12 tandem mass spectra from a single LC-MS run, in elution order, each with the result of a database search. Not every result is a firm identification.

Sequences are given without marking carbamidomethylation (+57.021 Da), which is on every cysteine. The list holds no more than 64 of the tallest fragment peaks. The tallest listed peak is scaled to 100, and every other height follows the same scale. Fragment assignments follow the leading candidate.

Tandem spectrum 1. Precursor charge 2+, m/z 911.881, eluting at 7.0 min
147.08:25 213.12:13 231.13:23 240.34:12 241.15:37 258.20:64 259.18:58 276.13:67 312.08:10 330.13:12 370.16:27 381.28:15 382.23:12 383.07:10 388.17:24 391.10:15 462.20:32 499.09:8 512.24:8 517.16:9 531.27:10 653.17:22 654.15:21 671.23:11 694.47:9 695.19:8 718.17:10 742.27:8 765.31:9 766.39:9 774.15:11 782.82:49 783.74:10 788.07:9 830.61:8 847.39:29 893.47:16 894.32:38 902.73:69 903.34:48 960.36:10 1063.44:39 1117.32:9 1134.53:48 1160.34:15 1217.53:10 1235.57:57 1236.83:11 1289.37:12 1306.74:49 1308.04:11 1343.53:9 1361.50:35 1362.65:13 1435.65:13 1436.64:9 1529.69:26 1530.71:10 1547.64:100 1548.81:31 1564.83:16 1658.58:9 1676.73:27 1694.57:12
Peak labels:
| m/z | ion |
|---|---|
| 147.08 | y1+ +K |
| 276.13 | y2+ +E |
| 391.10 | y3+ +D |
| 462.20 | y4+ +A |
| 1063.44 | y9+ |
| 1134.53 | y10+ +A |
| 1235.57 | y11+ +T |
| 1306.74 | y12+ +A |
| 1435.65 | y13+ +E |
| 1564.83 | y14+ +E |
| 782.82 | y14++ |
| 388.17 | b3+ +EEE |
| 517.16 | b4+ +E |
| 1361.50 | b12+ |
| 1547.64 | b14+ +AD |
| 258.20 | y2-H2O+ |
| 1217.53 | y11-H2O+ |
| 241.15 | b2-H2O+ |
| 370.16 | b3-H2O+ |
| 499.09 | b4-H2O+ |
| 671.23 | b6-H2O+ |
| 742.27 | b7-H2O+ |
| 1343.53 | b12-H2O+ |
| 1529.69 | b14-H2O+ |
| 1658.58 | b15-H2O+ |
| 231.13 | a2+ |
| 847.39 | y7+ or b8+ |
| 1676.73 | b15+ or y15-NH3+ |
| 902.73 | prec-H2O++ |
| 1362.65 | b12+ isotope |
| 1436.64 | y13+ isotope |
| 1530.71 | b14-H2O+ isotope |
| 1548.81 | b14+ isotope |
Top candidate: EEEEATASERNDADEK (very strong)
Modified residues: none
Share of listed intensity explained: 68%
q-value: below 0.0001
Source protein: G patch domain-containing protein 4 (GPATCH4, Q5T3I0)
Residues: 213-228

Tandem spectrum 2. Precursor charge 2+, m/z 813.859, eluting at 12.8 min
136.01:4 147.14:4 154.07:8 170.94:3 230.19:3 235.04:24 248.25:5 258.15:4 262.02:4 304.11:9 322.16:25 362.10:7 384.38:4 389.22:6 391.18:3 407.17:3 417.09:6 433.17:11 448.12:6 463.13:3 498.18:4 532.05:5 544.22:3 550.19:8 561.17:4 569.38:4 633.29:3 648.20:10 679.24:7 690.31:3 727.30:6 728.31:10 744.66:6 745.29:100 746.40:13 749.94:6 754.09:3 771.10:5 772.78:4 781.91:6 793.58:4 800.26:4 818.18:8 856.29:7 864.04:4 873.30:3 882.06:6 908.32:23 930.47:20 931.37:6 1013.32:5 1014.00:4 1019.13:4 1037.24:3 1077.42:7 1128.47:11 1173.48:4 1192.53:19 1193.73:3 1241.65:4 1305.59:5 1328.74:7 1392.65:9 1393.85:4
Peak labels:
| m/z | ion |
|---|---|
| 147.14 | y1+ +K |
| 248.25 | y2+ +T |
| 362.10 | y3+ +N |
| 433.17 | y4+ +A |
| 561.17 | y5+ +Q |
| 648.20 | y6+ +S |
| 745.29 | y7+ +P |
| 930.47 | y9+ +GQ |
| 1077.42 | y10+ +M(+15.99) |
| 1192.53 | y11+ +D |
| 1305.59 | y12+ +L |
| 1392.65 | y13+ +S |
| 235.04 | b2+ +SM(+15.99) |
| 322.16 | b3+ +S |
| 550.19 | b5+ +LD |
| 230.19 | y2-H2O+ |
| 544.22 | y5-NH3+ |
| 727.30 | y7-H2O+ |
| 728.31 | y7-NH3+ |
| 856.29 | y8-NH3+ |
| 304.11 | b3-H2O+ |
| 417.09 | b4-H2O+ |
| 679.24 | b6-H2O+ |
| 407.17 | a4+ |
| 746.40 | y7+ isotope |
| 931.37 | y9+ isotope |
| 1193.73 | y11+ isotope |
| 1393.85 | y13+ isotope |
Top candidate: SM(+15.99)SLDM(+15.99)GQPSQANTK (very strong)
Modified residues: oxidation on M2 and oxidation on M6
Share of listed intensity explained: 64%
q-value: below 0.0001
Source protein: Neurofibromin (NF1, P21359)
Residues: 2521-2535

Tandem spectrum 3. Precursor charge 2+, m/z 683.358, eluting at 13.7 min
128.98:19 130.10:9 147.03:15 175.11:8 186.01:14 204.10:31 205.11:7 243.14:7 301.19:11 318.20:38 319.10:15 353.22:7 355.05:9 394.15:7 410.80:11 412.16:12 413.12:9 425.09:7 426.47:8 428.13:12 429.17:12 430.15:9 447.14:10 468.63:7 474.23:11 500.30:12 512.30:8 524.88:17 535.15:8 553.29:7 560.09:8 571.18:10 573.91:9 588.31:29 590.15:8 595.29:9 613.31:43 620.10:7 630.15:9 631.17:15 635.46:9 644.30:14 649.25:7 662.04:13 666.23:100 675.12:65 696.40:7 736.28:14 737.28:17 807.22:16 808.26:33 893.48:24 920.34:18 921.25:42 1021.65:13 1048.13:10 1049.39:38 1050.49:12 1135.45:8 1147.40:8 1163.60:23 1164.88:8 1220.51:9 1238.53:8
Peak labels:
| m/z | ion |
|---|---|
| 147.03 | y1+ +K |
| 204.10 | y2+ +G |
| 630.15 | y6+ |
| 1163.60 | y10+ |
| 474.23 | b4+ |
| 736.28 | b6+ +YV |
| 807.22 | b7+ +A |
| 920.34 | b8+ +L |
| 128.98 | y1-H2O+ |
| 428.13 | y4-H2O+ |
| 429.17 | y4-NH3+ |
| 613.31 | y6-NH3+ |
| 620.10 | b5-NH3+ |
| 175.11 | a2+ |
| 186.01 | y2-H2O+ or b2-NH3+ |
| 318.20 | y3+ or b3+ |
| 524.88 | y9++ or b9++ |
| 675.12 | prec-NH3++ |
Top candidate: TTDRYVALQNGK (very strong)
Modified residues: none
Share of listed intensity explained: 36%
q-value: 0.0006
Source protein: Serine/threonine-protein kinase MARK1 (MARK1, Q9P0L2)
Residues: 510-521

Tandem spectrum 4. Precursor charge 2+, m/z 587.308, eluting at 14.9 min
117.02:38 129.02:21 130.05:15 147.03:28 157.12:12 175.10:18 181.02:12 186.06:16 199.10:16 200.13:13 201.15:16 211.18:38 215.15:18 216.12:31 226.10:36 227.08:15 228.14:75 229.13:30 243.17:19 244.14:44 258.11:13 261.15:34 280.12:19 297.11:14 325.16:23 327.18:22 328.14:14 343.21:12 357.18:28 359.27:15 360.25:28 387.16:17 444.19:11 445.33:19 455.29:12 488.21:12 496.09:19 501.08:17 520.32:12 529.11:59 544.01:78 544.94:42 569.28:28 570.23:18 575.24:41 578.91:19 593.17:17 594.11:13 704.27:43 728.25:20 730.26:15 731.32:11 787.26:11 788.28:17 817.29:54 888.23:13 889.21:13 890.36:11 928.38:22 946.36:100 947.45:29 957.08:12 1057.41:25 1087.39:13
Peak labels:
| m/z | ion |
|---|---|
| 147.03 | y1+ +K |
| 261.15 | y2+ +N |
| 730.26 | y7+ |
| 817.29 | y8+ +S |
| 357.18 | b3+ +DIQ |
| 444.19 | b4+ +S |
| 501.08 | b5+ +G |
| 129.02 | y1-H2O+ |
| 243.17 | y2-H2O+ |
| 244.14 | y2-NH3+ |
| 211.18 | b2-H2O+ |
| 201.15 | a2+ |
Top candidate: DIQSGALDINK (very strong)
Modified residues: none
Share of listed intensity explained: 21%
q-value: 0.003
Source protein: Ligand-dependent nuclear receptor corepressor-like protein (LCORL, Q8N3X6)
Residues: 286-296

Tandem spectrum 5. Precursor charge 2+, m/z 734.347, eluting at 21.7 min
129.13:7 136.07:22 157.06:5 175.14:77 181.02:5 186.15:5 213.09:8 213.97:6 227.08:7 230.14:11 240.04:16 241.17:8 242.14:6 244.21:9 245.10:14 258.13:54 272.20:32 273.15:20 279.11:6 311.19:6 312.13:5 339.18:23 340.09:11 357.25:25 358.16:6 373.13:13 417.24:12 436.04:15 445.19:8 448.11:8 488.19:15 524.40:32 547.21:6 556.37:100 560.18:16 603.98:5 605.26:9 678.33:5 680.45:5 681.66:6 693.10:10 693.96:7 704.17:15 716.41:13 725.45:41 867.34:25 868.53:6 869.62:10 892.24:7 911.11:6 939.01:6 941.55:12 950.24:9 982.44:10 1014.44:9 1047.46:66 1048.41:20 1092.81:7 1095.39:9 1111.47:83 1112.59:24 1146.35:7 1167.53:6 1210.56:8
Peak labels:
| m/z | ion |
|---|---|
| 680.45 | y6+ |
| 244.21 | b2+ +EN |
| 129.13 | y1-H2O+ |
| 258.13 | y2-H2O+ |
| 605.26 | y5-H2O+ |
| 603.98 | y11-H2O++ |
| 227.08 | b2-NH3+ |
| 373.13 | b3+ or y3+ |
| 982.44 | y9+ or b9+ |
| 1095.39 | b10+ or y10+ |
| 725.45 | prec-H2O++ |
Top candidate: ENELACAGHLPEK (moderate)

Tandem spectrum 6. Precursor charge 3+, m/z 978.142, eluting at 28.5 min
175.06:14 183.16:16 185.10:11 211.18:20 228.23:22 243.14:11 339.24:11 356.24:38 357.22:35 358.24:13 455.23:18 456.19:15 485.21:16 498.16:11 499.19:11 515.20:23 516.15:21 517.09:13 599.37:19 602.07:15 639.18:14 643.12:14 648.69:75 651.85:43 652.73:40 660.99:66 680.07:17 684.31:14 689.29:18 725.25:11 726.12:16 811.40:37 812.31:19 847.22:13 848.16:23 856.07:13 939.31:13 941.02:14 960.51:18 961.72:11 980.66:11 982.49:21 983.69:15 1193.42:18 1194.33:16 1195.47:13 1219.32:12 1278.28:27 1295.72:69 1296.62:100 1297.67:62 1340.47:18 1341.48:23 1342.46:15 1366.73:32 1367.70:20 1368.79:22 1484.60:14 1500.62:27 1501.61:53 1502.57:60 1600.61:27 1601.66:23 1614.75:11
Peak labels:
| m/z | ion |
|---|---|
| 357.22 | y3+ +PIK |
| 485.21 | y4+ +K |
| 599.37 | y5+ +N |
| 811.40 | y7+ +PD |
| 982.49 | y9+ +GN |
| 1295.72 | y12+ +PTD |
| 1366.73 | y13+ +A |
| 639.18 | y18+++ |
| 211.18 | b2+ +IP |
| 498.16 | b5+ +SVT |
| 660.99 | b14++ |
| 339.24 | y3-H2O+ |
| 651.85 | b14-H2O++ |
| 183.16 | a2+ |
| 243.14 | y2-NH3+ or y4++ |
| 812.31 | y7+ isotope |
| 983.69 | y9+ isotope |
| 1367.70 | y13+ isotope |
Top candidate: IPSVTSGTTSSSNTM(+15.99)VAPTDGNPDNKPIK (strong)
Modified residues: oxidation on M15
Share of listed intensity explained: 31%
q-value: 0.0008
Source protein: Protein furry homolog-like (FRYL, O94915)
Residues: 1473-1501

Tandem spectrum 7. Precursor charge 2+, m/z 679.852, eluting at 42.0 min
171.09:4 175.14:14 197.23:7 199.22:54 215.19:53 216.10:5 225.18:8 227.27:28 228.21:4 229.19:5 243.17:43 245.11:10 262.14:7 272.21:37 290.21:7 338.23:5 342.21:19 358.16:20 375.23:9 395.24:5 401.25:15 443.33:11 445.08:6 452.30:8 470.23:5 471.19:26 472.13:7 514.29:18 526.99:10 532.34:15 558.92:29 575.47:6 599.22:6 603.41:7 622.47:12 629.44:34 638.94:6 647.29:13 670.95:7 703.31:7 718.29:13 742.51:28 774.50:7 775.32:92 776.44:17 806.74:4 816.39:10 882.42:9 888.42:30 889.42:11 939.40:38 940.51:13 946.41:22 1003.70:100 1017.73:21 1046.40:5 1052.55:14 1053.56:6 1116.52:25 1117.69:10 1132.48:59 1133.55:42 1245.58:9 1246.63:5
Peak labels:
| m/z | ion |
|---|---|
| 175.14 | y1+ +R |
| 272.21 | y2+ +P |
| 401.25 | y3+ +E |
| 514.29 | y4+ +I |
| 629.44 | y5+ +D |
| 742.51 | y6+ +L |
| 946.41 | y8+ +GM(+15.99) |
| 1003.70 | y9+ +G |
| 1116.52 | y10+ +I |
| 558.92 | y10++ |
| 243.17 | b2+ +EI |
| 470.23 | b5+ +IGG |
| 225.18 | b2-H2O+ |
| 338.23 | b3-H2O+ |
| 395.24 | b4-H2O+ |
| 452.30 | b5-H2O+ |
| 599.22 | b6-H2O+ |
| 215.19 | a2+ |
| 670.95 | prec-H2O++ |
| 1117.69 | y10+ isotope |
Top candidate: EIIGGM(+15.99)LDIEPR (very strong)
Modified residues: oxidation on M6
Share of listed intensity explained: 40%
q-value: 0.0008
Source protein: CWF19-like protein 2 (CWF19L2, Q2TBE0)
Residues: 848-859

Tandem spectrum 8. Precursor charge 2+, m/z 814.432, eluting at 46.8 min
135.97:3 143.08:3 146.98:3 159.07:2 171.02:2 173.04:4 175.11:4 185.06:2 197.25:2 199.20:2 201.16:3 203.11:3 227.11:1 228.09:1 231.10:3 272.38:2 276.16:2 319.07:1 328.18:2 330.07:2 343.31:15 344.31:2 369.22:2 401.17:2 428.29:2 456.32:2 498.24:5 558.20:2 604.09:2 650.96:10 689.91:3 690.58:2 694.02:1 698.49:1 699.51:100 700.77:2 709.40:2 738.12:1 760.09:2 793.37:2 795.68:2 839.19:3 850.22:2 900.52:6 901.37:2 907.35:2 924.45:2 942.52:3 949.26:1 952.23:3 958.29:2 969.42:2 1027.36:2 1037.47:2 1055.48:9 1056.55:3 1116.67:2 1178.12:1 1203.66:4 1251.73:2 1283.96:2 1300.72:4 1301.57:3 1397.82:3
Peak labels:
| m/z | ion |
|---|---|
| 146.98 | y1+ +K |
| 343.31 | y3+ +PV |
| 456.32 | y4+ +I |
| 900.52 | y8+ |
| 1116.67 | y10+ +SE |
| 1203.66 | y11+ +S |
| 1300.72 | y12+ +P |
| 650.96 | y12++ |
| 1397.82 | y13+ +P |
| 699.51 | y13++ |
| 231.10 | b2+ +TE |
| 203.11 | a2+ |
| 901.37 | y8+ isotope |
| 1301.57 | y12+ isotope |
Top candidate: TEPPSSEPISFIPVK (very strong)
Modified residues: none
Share of listed intensity explained: 59%
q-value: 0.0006
Source protein: Nuclear exosome regulator NRDE2 (NRDE2, Q9H7Z3)
Residues: 243-257

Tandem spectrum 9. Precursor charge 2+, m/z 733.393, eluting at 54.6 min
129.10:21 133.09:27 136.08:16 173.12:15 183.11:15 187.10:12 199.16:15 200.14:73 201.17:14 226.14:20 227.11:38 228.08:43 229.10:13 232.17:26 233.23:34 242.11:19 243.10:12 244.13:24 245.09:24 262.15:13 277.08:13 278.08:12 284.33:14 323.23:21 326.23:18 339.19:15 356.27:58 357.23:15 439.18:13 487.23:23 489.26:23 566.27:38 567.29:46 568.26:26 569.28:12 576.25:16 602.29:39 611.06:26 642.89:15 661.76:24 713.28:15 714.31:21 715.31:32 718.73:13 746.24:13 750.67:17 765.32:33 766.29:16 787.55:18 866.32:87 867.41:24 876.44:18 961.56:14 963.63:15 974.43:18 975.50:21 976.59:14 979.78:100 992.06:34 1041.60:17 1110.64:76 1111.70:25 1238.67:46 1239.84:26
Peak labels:
| m/z | ion |
|---|---|
| 262.15 | y2+ +SR |
| 489.26 | y4+ +NI |
| 602.29 | y5+ +L |
| 765.32 | y6+ +Y |
| 866.32 | y7+ +T |
| 979.78 | y8+ +L |
| 1110.64 | y9+ +M |
| 1238.67 | y10+ +Q |
| 228.08 | b2+ +NL |
| 356.27 | b3+ +Q |
| 487.23 | b4+ +M |
| 244.13 | y2-H2O+ |
| 245.09 | y2-NH3+ |
| 961.56 | y8-H2O+ |
| 339.19 | b3-NH3+ |
| 200.14 | a2+ |
| 136.08 | immonium Y |
| 357.23 | b3+ isotope |
| 766.29 | y6+ isotope |
| 867.41 | y7+ isotope |
| 1111.70 | y9+ isotope |
| 1239.84 | y10+ isotope |
Top candidate: NLQMLTYLNISR (weak); else NLQMLTYLNLSR (weak)
The I/L forms fit the peaks equally well.

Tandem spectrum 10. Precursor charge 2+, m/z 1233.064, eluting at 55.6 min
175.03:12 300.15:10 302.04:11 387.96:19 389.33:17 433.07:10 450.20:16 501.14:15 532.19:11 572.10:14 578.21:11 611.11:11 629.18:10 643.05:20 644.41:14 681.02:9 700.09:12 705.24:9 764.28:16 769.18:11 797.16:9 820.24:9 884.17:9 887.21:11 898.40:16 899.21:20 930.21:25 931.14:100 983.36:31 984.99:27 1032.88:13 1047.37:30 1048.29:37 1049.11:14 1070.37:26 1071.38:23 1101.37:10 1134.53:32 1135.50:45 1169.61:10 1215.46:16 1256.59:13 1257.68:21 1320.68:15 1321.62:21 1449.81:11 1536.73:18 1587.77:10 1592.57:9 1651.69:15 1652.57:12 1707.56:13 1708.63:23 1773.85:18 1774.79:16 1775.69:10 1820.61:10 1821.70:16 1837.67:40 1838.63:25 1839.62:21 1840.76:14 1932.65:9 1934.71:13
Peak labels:
| m/z | ion |
|---|---|
| 175.03 | y1+ +R |
| 450.20 | y3+ +QM(+15.99) |
| 578.21 | y4+ +Q |
| 764.28 | y5+ +W |
| 1047.37 | y7+ +PW |
| 1134.53 | y8+ +S |
| 1320.68 | y10+ +SV |
| 629.18 | b6+ |
| 930.21 | b8+ +WD |
| 433.07 | y3-NH3+ |
| 611.11 | b6-H2O+ |
| 797.16 | b7-H2O+ |
| 1215.46 | b11-NH3+ or y9-H2O+ |
Top candidate: VAIDETWDSQSVSPWWQQM(+15.99)R (strong)
Modified residues: oxidation on M19
Share of listed intensity explained: 19%
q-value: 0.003
Source protein: Rab3 GTPase-activating protein non-catalytic subunit (RAB3GAP2, Q9H2M9)
Residues: 806-825

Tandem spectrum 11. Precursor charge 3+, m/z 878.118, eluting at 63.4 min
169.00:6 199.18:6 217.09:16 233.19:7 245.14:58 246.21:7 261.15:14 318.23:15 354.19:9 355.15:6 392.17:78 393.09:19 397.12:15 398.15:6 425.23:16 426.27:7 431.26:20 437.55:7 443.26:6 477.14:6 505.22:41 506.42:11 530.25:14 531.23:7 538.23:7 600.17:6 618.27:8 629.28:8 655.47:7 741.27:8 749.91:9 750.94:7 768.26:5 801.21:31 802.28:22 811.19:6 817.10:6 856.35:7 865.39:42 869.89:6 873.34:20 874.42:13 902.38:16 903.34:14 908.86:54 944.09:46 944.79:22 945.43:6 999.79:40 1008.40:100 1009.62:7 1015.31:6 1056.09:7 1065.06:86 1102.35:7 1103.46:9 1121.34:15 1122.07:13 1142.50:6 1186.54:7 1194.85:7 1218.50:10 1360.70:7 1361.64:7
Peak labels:
| m/z | ion |
|---|---|
| 261.15 | y2+ +NK |
| 318.23 | y3+ +G |
| 431.26 | y4+ +L |
| 530.25 | y5+ +V |
| 1360.70 | y12+ |
| 865.39 | y15++ +PRD |
| 908.86 | y16++ +S |
| 944.09 | y17++ +A |
| 1008.40 | y18++ +Q |
| 1065.06 | y19++ +I |
| 1121.34 | y20++ +L |
| 1194.85 | y21++ +F |
| 245.14 | b2+ +DE |
| 392.17 | b3+ +F |
| 505.22 | b4+ +L |
| 618.27 | b5+ +I |
| 749.91 | b13++ |
| 1186.54 | b21++ |
| 217.09 | a2+ |
| 741.27 | b13-H2O++ or b13-NH3++ |
| 393.09 | b3+ isotope |
| 506.42 | b4+ isotope |
Top candidate: DEFLIQASPRDPENFPFVVLGNK (very strong)
Modified residues: none
Share of listed intensity explained: 61%
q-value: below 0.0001
Source protein: Ras-related protein Rab-7a (RAB7A, P51149)
Residues: 104-126

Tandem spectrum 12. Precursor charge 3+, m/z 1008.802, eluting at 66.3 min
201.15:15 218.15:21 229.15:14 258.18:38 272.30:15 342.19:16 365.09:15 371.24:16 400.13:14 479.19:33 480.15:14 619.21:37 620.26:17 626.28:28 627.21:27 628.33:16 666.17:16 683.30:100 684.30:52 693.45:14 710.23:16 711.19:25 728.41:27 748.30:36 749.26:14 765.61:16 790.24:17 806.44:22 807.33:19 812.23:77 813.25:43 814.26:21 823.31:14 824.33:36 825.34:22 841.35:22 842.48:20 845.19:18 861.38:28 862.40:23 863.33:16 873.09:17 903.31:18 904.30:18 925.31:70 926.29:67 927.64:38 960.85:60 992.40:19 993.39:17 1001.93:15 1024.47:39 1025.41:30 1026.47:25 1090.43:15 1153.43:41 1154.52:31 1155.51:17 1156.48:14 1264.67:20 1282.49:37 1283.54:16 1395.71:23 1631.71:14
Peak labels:
| m/z | ion |
|---|---|
| 218.15 | y2+ +AK |
| 365.09 | y3+ +M(+15.99) |
| 479.19 | y4+ +N |
| 626.28 | y5+ +F |
| 683.30 | y6+ +G |
| 812.23 | y7+ +E |
| 925.31 | y8+ +L |
| 1024.47 | y9+ +V |
| 1153.43 | y10+ +E |
| 229.15 | b2+ +LD |
| 342.19 | b3+ +L |
| 728.41 | b7+ |
| 841.35 | b8+ +L |
| 666.17 | y6-NH3+ |
| 710.23 | b7-H2O+ |
| 711.19 | b7-NH3+ |
| 823.31 | b8-H2O+ |
| 824.33 | b8-NH3+ |
| 927.64 | b17-H2O++ |
| 201.15 | a2+ or y2-NH3+ |
| 1264.67 | b23-H2O++ or y11-NH3+ |
| 480.15 | y4+ isotope |
| 684.30 | y6+ isotope |
| 813.25 | y7+ isotope |
| 825.34 | b8-NH3+ isotope |
| 1025.41 | y9+ isotope |
| 1154.52 | y10+ isotope |
Top candidate: LDLNGNTLGEEGCEQLQEVLEGFNM(+15.99)AK (very strong)
Modified residues: oxidation on M25
Share of listed intensity explained: 51%
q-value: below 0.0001
Source protein: Ran GTPase-activating protein 1 (RANGAP1, P46060)
Residues: 326-352

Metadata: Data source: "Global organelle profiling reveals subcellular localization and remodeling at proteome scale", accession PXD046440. Organisms in this study: Homo sapiens and Human coronavirus OC43. The study maps the subcellular location of human proteins by immuno-capture of organelles and subcellular structures from HEK293 cells carrying CRISPR-introduced endogenous tags, followed by mass spectrometry. It also profiles how protein localization changes after infection with coronavirus OC43. A centrifugation-based nuclear/organelle/cytosol fractionation complements the immunoprecipitations. Sample details: strain: HEK293; material: cells. Protein digestion was performed with trypsin. Fragmentation: HCD; instrument: Orbitrap Fusion Lumos. Fragments were measured at unit resolution, so match them within 0.5 m/z.